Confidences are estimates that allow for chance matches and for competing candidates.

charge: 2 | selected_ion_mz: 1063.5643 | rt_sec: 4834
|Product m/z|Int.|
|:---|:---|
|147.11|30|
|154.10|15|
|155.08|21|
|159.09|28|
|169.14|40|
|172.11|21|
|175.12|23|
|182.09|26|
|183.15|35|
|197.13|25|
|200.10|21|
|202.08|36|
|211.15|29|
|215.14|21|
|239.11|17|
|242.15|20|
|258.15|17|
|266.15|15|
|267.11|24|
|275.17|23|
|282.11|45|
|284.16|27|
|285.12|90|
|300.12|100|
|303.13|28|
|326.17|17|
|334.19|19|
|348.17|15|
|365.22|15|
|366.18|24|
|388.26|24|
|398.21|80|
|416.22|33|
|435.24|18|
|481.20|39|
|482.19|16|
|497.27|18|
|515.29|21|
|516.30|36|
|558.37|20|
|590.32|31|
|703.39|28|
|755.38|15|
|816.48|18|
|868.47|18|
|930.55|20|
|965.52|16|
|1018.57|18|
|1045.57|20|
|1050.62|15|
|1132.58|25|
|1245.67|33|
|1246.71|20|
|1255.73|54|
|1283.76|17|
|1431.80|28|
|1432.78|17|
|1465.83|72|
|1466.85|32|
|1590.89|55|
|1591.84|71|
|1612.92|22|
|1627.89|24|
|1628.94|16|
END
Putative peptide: QAPSDPVSVLNW(+15.99)LLSDLQK - strong, 90%
PTMs: oxidation on W12
Monoisotopic mass: 2125.1055 Da
Share of listed intensity explained: 36%
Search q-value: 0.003
Source protein: A-kinase anchor protein 4 (AKAP4, Q5JQC9)
Position in protein: 102-120
Precursor neutral mass: 2125.114 Da
Order not shown by the fragments: Q1-A2, P3-D5, P6-V7, S8-V9, S15-D16
Peak assignments:
mz,ion
147.11,y1
159.09,imm(W)
172.11,a2
182.09,b2-H2O
200.10,b2
258.15,y2-NH3
266.15,internal PVS-H2O
275.17,y2
282.11,internal PSD-H2O
284.16,internal PVS
300.12,internal PSD
366.18,b4-H2O
388.26,y3
481.20,b5-H2O
482.19,b5-NH3
590.32,y5
703.39,y6
816.48,y7
1018.57,y8
1132.58,y9
1245.67,y10
1431.80,y12
1627.89,y14

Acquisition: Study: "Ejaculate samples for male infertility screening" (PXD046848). Sampled organism(s): Homo sapiens. Conditions of this sample: material: spermatozoa; clinical group: healthy normozoospermic fertile. Peptides were generated by digestion with trypsin. Spectrometer: Q Exactive HF.